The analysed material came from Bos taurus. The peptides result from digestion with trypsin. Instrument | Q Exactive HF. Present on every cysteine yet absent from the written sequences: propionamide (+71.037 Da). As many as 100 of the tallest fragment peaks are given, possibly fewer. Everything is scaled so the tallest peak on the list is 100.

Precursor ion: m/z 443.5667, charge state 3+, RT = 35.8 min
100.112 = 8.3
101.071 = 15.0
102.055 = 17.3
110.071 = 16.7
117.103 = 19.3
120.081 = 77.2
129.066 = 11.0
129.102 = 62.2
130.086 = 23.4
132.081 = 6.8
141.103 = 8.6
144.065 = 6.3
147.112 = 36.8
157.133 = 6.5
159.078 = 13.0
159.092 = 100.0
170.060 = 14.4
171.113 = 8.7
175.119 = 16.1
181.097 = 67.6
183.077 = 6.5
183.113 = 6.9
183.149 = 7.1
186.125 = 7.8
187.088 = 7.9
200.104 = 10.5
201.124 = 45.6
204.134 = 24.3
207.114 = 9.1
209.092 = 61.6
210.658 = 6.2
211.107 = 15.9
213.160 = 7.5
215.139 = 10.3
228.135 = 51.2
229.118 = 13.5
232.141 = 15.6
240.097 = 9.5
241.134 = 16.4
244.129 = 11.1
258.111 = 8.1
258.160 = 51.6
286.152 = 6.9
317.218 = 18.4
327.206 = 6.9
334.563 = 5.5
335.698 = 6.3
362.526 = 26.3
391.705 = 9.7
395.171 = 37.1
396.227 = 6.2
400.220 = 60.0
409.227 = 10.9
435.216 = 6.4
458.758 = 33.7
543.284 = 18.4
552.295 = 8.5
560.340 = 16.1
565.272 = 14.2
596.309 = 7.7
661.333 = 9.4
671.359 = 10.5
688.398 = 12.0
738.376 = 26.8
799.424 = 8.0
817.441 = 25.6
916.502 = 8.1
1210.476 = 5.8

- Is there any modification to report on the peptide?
  Modifications to report: none.

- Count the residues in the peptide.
  Length: 11 residues.

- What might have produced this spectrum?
  EPWVEQDKLGK
P(correct): 0.99

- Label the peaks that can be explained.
  - 101.071: imm Q
- 102.055: a(1)
- 129.102: y(1)-H2O
- 130.086: y(1)-NH3
- 147.112: y(1)
- 159.092: imm W
- 186.125: y(2)-H2O
- 204.134: y(2)
- 209.092: b(2)-H2O
- 317.218: y(3)
- 335.698: y(6)-H2O 2+
- 395.171: b(3)-H2O
- 400.220: y(7)-H2O 2+
- 409.227: y(7) 2+
- 458.758: y(8) 2+
- 543.284: y(9)-NH3 2+
- 560.340: y(5)
- 688.398: y(6)
- 799.424: y(7)-H2O
- 817.441: y(7)
- 916.502: y(8)

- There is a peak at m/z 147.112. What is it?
  m/z 147.112 represents y(1), namely the last residue (K), charge 1+.

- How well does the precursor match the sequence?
  Using the theoretical m/z of 443.5663, one obtains an error of +0.8 ppm.

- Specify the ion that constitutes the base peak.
  Peak at m/z 159.092, assigned imm W: the immonium ion of tryptophan.